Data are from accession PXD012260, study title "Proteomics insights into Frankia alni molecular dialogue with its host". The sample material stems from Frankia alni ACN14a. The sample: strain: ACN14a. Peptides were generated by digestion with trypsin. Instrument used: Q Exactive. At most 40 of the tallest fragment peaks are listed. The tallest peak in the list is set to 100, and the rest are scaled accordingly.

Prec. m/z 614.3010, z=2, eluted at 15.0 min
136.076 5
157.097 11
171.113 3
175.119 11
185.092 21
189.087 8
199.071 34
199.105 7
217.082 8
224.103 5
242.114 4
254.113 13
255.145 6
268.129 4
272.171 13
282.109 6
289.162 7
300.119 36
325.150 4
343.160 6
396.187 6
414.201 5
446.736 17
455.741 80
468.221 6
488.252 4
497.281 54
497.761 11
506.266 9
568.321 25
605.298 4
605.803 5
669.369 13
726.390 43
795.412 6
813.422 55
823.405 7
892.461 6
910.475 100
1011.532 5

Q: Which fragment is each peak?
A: 157.097 = int(PS-28); 175.119 = y1; 185.092 = int(PS); 189.087 = a2; 199.071 = b2-18; 217.082 = b2; 224.103 = int(PSG-18); 242.114 = int(PSG); 255.145 = y2-17; 272.171 = y2; 300.119 = b3-18; 343.160 = int(TPSG); 414.201 = int(PSGTA); 446.736 = y9-18^2; 455.741 = y9^2; 497.281 = y4; 506.266 = y10^2; 568.321 = y5; 605.298 = p-18^2; 605.803 = p-18^2 isotope; 669.369 = y6; 726.390 = y7; 795.412 = y8-18; 813.422 = y8; 892.461 = y9-18; 910.475 = y9; 1011.532 = y10

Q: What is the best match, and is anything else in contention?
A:
- DTTPSGTAPQPR (confidence 99%)

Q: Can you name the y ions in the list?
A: y1, y2, y4, y5, y6, y7, y8, y9 and y10.

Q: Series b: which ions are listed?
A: b2.

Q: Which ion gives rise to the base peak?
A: m/z 910.475 = y9; the last 9 residues (PSGTAPQPR), charge 1+.

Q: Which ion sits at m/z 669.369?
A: m/z 669.369 is due to y6, that is, the last 6 residues (TAPQPR), charge 1+.